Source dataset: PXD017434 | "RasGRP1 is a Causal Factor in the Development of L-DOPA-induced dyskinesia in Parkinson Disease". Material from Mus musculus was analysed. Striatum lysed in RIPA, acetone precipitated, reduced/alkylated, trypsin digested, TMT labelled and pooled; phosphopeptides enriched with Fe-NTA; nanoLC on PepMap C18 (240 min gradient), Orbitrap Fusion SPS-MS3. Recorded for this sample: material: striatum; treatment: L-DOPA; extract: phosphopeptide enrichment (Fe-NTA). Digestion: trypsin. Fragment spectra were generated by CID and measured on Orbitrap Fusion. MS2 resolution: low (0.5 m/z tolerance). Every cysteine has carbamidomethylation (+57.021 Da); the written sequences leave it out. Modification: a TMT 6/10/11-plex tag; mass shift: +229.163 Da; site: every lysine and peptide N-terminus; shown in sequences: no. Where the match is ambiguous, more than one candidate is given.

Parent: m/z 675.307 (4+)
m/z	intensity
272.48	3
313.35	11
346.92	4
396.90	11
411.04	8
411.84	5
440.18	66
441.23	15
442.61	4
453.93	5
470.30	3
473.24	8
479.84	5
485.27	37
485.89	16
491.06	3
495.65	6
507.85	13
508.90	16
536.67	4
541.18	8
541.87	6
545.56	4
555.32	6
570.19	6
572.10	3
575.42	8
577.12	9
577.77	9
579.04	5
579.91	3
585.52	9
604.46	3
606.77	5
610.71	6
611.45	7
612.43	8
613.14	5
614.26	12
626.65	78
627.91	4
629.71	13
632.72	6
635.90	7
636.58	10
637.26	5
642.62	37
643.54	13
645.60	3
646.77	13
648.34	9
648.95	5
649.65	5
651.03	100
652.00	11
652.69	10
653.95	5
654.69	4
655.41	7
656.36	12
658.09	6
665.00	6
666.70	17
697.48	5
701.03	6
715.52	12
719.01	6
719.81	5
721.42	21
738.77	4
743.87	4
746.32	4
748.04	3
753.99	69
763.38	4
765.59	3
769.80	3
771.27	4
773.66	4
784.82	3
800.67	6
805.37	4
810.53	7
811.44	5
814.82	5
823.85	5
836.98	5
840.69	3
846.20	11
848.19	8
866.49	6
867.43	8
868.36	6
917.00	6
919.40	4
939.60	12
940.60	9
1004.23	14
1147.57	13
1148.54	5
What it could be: {"GADYTEPDS(+79.97)PREPPGGAHDPAPR": "probable", "GADYT(+79.97)EPDSPREPPGGAHDPAPR": "outside chance"}
Modifications: phosphorylation on S9 | Elemental formula: C109[13C]4H170N32[15N]O42P | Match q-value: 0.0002 | Taxon: Mus musculus | Neutral mass: 2697.199 Da | Order taken from the database: G1-D3, Y4-E6, P7-D8, P10-G15, P20-R23
Peak annotations, taking the likeliest candidate: 411.04: y8^2+, 440.18: y4, 441.23: y4 isotope, 473.24: b3, 485.27: y14^3+, 541.18: y15^3+, 555.32: y5, 651.03: precursor-H3PO4^4+, 701.03: b11-H3PO4^2+, 715.52: b18^3+, 753.99: b19^3+, 763.38: y7, 765.59: b12-H3PO4^2+, 866.49: b6, 919.40: b16-H3PO4^2+, 1004.23: b17^2+, 1147.57: b9-H3PO4, 1148.54: b9-H3PO4 isotope